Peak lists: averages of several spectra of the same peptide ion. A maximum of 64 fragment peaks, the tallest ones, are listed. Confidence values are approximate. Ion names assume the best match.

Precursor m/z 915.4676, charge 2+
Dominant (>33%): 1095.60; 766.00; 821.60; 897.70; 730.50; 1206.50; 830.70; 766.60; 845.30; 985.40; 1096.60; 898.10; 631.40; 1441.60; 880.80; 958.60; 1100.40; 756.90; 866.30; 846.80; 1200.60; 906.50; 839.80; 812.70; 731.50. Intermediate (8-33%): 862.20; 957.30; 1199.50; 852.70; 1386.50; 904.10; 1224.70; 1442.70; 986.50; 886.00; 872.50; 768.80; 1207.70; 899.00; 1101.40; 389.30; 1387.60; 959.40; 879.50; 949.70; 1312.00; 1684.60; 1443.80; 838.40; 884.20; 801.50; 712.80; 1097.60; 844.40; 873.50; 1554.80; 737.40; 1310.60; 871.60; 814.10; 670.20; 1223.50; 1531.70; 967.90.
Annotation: y9 = 1095.60, y13^2+ = 766.00, y6 = 730.50, y14^2+ = 830.70, y7 = 845.30, b9 = 985.40, y9 isotope = 1096.60, y5 = 631.40, b13 = 1441.60, y8 = 958.60, b10 = 1100.40, y15^2+ = 866.30, prec-H2O^2+ = 906.50, y6 isotope = 731.50, b11 = 1199.50, y11 = 1386.50, b13 isotope = 1442.70, b9 isotope = 986.50, b8 = 872.50, b10 isotope = 1101.40, y3 = 389.30, y11 isotope = 1387.60, y8 isotope = 959.40, a8 = 844.40, b8 isotope = 873.50, b14 = 1554.80, y12^2+ = 737.40, y10 = 1223.50
Peptide matches: {"VAEGSYQHIDVLELEK": "99%"}
Cleavages seen: 13 of 15 | Protein match: Transcription elongation factor spt6 (spt6, Q09915) | Order not shown by the fragments: L12-E13, E15-K16

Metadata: Sample from Schizosaccharomyces pombe. Fragmentation was carried out by CID. MS2 resolution: low (0.5 m/z tolerance).